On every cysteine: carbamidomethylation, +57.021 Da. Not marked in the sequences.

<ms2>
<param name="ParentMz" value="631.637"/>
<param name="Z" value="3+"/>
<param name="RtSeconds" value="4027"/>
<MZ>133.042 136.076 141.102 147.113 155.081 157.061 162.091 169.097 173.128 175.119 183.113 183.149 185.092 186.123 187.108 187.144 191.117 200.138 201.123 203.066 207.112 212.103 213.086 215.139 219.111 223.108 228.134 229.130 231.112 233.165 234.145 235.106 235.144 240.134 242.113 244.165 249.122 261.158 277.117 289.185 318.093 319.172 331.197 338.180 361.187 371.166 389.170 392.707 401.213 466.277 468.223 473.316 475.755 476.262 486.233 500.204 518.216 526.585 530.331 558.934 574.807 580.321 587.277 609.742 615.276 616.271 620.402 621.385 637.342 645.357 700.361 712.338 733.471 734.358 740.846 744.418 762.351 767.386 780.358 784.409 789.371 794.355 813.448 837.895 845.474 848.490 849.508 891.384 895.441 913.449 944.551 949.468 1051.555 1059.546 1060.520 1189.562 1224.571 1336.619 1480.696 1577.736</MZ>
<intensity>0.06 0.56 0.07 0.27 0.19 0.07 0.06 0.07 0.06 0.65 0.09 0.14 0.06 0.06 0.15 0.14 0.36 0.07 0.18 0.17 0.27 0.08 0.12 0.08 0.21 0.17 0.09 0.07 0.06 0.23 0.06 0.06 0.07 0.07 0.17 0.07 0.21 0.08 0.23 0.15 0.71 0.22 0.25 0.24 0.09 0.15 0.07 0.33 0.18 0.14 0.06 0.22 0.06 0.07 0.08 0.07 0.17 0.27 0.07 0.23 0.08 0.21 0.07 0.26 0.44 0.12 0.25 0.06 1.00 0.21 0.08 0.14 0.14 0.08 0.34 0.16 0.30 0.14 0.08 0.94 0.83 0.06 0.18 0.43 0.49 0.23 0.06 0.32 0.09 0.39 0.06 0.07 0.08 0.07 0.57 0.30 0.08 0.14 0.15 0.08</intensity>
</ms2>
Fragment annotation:
175.12	y1 +R
338.18	y2 +Y
466.28	y3 +K
580.32	y4 +N
637.34	y5 +G
319.17	y5(2+)
784.41	y6 +F
392.71	y6(2+)
913.45	y7 +E
1060.52	y8 +F
1189.56	y9 +E
1336.62	y10 +F
712.34	y11(2+) +S
1480.70	y12 +G
740.85	y12(2+)
1577.74	y13 +P
789.37	y13(2+)
526.59	y13(3+)
837.90	y14(2+) +P
558.93	y14(3+)
219.11	b2 +FA
767.39	y6-NH3
895.44	y7-H2O
780.36	y13-H2O(2+)
191.12	a2
141.10	AP-CO internal
155.08	PG internal
169.10	AP internal
207.11	SF-CO internal
235.11	SF internal
242.11	PGS internal
249.12	FE-CO internal
277.12	FE internal
486.23	PPGSF internal
615.28	PPGSFE internal
136.08	imm(Y)
Best hit: FAPPGSFEFEFGNKYR, probability 99%
Modifications: none
Formula: C91H121N21O24
Bonds covered: 14 of 15
Observed mass: 1891.889 Da
Order not fixed by the main ion series: F1-A2

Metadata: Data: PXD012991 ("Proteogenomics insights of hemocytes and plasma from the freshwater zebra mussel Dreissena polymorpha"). Taxon: Dreissena polymorpha. The sample was digested using trypsin. MS/MS acquired on Q Exactive.